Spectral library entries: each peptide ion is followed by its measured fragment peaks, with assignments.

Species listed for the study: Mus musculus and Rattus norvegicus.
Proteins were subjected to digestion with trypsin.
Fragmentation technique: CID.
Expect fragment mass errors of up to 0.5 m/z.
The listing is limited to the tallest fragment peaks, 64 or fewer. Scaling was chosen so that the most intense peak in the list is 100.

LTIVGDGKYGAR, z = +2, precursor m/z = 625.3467
209.09 [5]
294.25 [8]
304.17 [6]
310.13 [22] "b_3-H2O"
314.10 [6]
322.20 [12]
326.43 [5]
412.27 [12] "y_8 2+"
414.26 [5]
417.25 [6]
444.21 [5]
451.34 [5]
461.70 [27] "y_9 2+"
462.40 [5]
466.23 [24] "y_4"
475.04 [11]
495.25 [5]
504.51 [5]
510.30 [5]
514.31 [5]
518.34 [43] "y_10 2+"
520.55 [5]
529.66 [7]
536.21 [5]
544.42 [5]
549.71 [5]
558.59 [5]
559.58 [8]
563.63 [9]
564.63 [5]
565.43 [6]
567.32 [7]
568.82 [36] "y_11 2+"
570.50 [5]
571.59 [9]
572.66 [20]
573.97 [14]
575.21 [5]
576.31 [18] "y_5-H2O"
580.09 [6]
581.30 [7] "b_6-H2O"
585.19 [13]
588.52 [7]
589.59 [10]
590.49 [11]
591.62 [6]
592.65 [6]
593.58 [7]
594.44 [9] "y_5"
597.56 [5]
598.35 [9]
598.96 [20]
651.37 [35] "y_6"
659.30 [7]
751.67 [5]
759.63 [7]
766.31 [22] "y_7"
770.53 [7]
790.54 [6]
805.45 [5] "y_8-H2O"
823.45 [100] "y_8"
922.51 [42] "y_9"
985.49 [6]
1035.56 [11] "y_10"
ID confidence: very high

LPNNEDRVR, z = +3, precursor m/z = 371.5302
129.00 [1]
145.05 [1]
215.61 [1]
259.16 [1]
266.97 [7]
273.16 [6] "y_4 2+"
323.30 [100]
327.81 [16] "y_8-H2O 3+"
333.83 [35]
337.61 [1]
339.31 [1]
342.35 [5] "b_6 2+"
394.76 [2] "y_6 2+"
398.10 [1]
407.23 [2]
435.92 [7]
441.94 [2]
443.28 [2]
451.75 [16] "y_7 2+"
458.29 [3]
484.44 [22]
491.81 [2]
500.25 [60] "y_8 2+"
507.77 [1]
512.94 [3]
568.37 [1]
ID confidence: very high

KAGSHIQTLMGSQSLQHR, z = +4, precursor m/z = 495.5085
312.13 [11] "y_2"
320.84 [8]
353.00 [10]
375.41 [10]
376.25 [13]
390.41 [7]
394.89 [8]
400.65 [30]
401.87 [12]
403.99 [8]
438.41 [10]
440.19 [30] "y_3"
441.15 [10] "y_3 iso1"
446.36 [9]
450.96 [10]
456.69 [21]
460.03 [16]
462.48 [13]
463.23 [7]
464.41 [25]
467.86 [17]
468.63 [12]
469.32 [11]
470.48 [11]
521.18 [13]
522.36 [25] "y_9 2+"
531.09 [8]
546.02 [9]
553.31 [16] "y_4"
554.47 [9]
562.93 [12] "b_11 2+"
578.60 [8]
588.51 [8]
589.35 [7]
593.15 [16]
594.09 [33] "y_16 3+ or b_6"
597.37 [12]
601.04 [26]
601.85 [15]
603.04 [8]
606.01 [14]
611.85 [26]
617.78 [100] "y_17 3+"
620.20 [7] "y_11-H2O 2+"
629.22 [24] "y_11 2+"
629.93 [17]
636.28 [17]
640.36 [28] "y_5"
641.35 [11] "y_5 iso1"
652.47 [9]
659.98 [9]
661.16 [7]
666.57 [7]
676.10 [11]
677.10 [9]
684.63 [24]
685.49 [14]
693.44 [31] "y_12 2+"
696.58 [9]
705.18 [17]
717.42 [7]
750.21 [11]
789.36 [8]
876.43 [11]
ID confidence: very high

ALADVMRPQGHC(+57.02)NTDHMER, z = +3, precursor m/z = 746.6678
497.11 [4]
514.07 [5]
531.80 [6] "y_8 2+"
572.22 [45] "y_4"
573.22 [12] "y_4 iso1"
574.64 [8]
589.00 [4] "b_11 2+"
600.13 [9] "y_9 2+"
623.25 [21]
624.02 [8]
629.56 [4]
654.92 [8]
656.00 [5]
659.84 [21] "b_12-H2O 2+"
661.70 [9] "y_16 3+"
665.53 [5]
669.09 [13] "b_12 2+"
675.26 [14]
679.51 [20]
680.34 [8]
685.59 [45] "y_17 3+"
686.61 [5]
687.34 [5] "y_5"
688.55 [8]
698.04 [9]
704.07 [5]
707.05 [5]
712.37 [5]
714.17 [9]
717.08 [9] "b_13-H2O 2+ or y_18-H2O 3+"
720.00 [31]
721.03 [5]
722.85 [7]
757.46 [9] "b_7"
771.12 [6]
776.61 [5] "b_14 2+"
788.38 [5] "y_6"
810.52 [7]
819.49 [11] "y_13 2+"
820.31 [5]
825.85 [5]
834.04 [33] "b_15 2+"
868.01 [6]
876.30 [7]
880.09 [5]
885.06 [48] "y_14 2+"
885.90 [15]
902.35 [16] "y_7"
904.94 [5]
934.64 [32] "y_15 2+"
935.66 [9]
982.70 [6] "b_9"
983.55 [8]
992.22 [57] "y_16 2+"
992.96 [11]
1018.79 [19]
1019.57 [14]
1027.65 [100] "y_17 2+"
1028.55 [24]
1032.65 [6] "b_18 2+"
1062.55 [7] "y_8"
1063.51 [8]
1176.73 [8] "b_11"
1482.61 [5]
ID confidence: very high

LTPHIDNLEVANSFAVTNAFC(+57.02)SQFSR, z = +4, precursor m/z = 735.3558
409.21 [23] "y_3"
433.20 [16]
446.38 [15]
481.33 [17]
517.40 [15] "b_9 2+"
545.38 [45]
546.37 [14]
557.59 [24]
563.36 [14]
566.84 [16] "b_10 2+"
575.49 [15]
593.45 [21]
602.34 [18] "b_11 2+"
624.31 [63] "y_5"
659.03 [15]
661.43 [17]
663.47 [17]
664.37 [33]
670.10 [36]
671.31 [18]
673.41 [25]
675.43 [16]
678.81 [22]
681.43 [41]
689.29 [26]
691.41 [17]
694.41 [19]
699.48 [100]
700.64 [16]
703.09 [41] "b_13 2+"
705.46 [14]
707.26 [18]
717.42 [40]
745.45 [20]
767.61 [43] "y_13 2+ or b_14-H2O 2+"
776.62 [16] "b_14 2+"
784.33 [97] "y_6"
785.41 [22] "y_6 iso1"
803.01 [20]
811.98 [41]
829.71 [18]
844.46 [15]
846.73 [19]
852.82 [20]
853.48 [14]
860.16 [15]
861.51 [31] "b_16 2+"
868.58 [28] "y_15 2+"
903.24 [22]
904.08 [34] "y_16 2+"
908.44 [64]
912.32 [23]
914.67 [18]
918.87 [20]
922.42 [17]
931.47 [56] "y_7"
932.52 [14] "y_7 iso1"
945.38 [15]
995.89 [38]
1002.56 [15] "y_8"
1004.62 [70] "b_19 2+"
1018.45 [20] "y_18 2+"
1069.68 [16]
1158.43 [20]
ID confidence: very high

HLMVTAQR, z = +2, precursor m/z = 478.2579
175.16 [2] "y_1"
178.06 [7]
206.07 [2]
223.10 [18] "a_2"
234.05 [2] "b_2-NH3"
251.09 [36] "b_2"
286.11 [1]
364.11 [21] "b_3-H2O"
365.03 [1] "b_3-H2O iso1"
374.17 [3] "y_3"
382.17 [4] "b_3"
406.36 [1]
418.36 [1]
420.25 [1]
421.36 [1]
429.25 [1]
431.22 [2]
432.37 [1]
434.49 [2]
436.34 [1]
437.43 [1]
438.32 [2]
439.43 [1]
441.48 [1]
442.30 [2]
443.23 [1]
444.41 [2]
445.46 [2]
446.73 [8]
447.95 [1]
448.88 [1]
450.39 [2]
451.38 [2]
452.40 [1]
453.41 [3]
454.45 [1]
538.47 [2]
546.97 [1]
554.18 [1]
559.41 [1]
564.40 [1]
573.23 [1]
574.30 [32] "y_5"
575.35 [3] "y_5 iso1"
579.52 [1]
582.33 [1]
592.37 [1]
600.44 [1]
602.53 [1]
609.26 [2]
611.41 [1]
617.41 [2]
623.12 [2]
635.35 [2]
651.60 [1]
653.39 [1]
705.33 [100] "y_6"
706.34 [3] "y_6 iso1"
729.41 [1]
752.30 [2]
781.47 [1]
785.44 [1]
818.40 [23] "y_7"
819.40 [1] "y_7 iso1"
ID confidence: very high